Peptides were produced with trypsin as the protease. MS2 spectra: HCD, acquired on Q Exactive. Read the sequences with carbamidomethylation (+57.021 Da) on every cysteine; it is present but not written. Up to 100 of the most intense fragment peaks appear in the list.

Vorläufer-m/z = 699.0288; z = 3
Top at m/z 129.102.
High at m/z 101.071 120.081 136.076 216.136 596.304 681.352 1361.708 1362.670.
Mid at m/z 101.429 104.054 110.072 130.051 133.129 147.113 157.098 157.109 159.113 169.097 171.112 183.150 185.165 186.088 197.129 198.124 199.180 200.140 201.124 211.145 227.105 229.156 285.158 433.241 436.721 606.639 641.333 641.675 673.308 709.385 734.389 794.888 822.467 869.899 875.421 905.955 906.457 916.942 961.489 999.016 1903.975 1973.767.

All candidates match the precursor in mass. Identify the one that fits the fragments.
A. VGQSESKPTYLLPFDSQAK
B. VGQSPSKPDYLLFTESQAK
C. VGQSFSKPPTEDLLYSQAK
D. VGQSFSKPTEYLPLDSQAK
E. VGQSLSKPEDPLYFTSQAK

C fits best. Matched b and y fragment ions: 6 for A, 6 for B, 12 for C, 9 for D and 7 for E.

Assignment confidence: near certain, 99%
Interpreted peaks: 101.071 -> imm(Q), 120.081 -> imm(F), 129.102 -> a2, 136.076 -> imm(Y), 147.113 -> y1, 157.098 -> b2, 186.088 -> GQ internal, 198.124 -> SK-H2O internal, 200.140 -> y2-H2O, 201.124 -> y2-NH3, 216.136 -> SK internal, 285.158 -> b3, 433.241 -> y4, 596.304 -> y5, 681.352 -> y12 2+, 709.385 -> y6, 734.389 -> b7, 822.467 -> y7, 875.421 -> b16 2+, 905.955 -> y16 2+, 906.457 -> y16 2+ isotope, 961.489 -> y17-NH3 2+, 1361.708 -> y12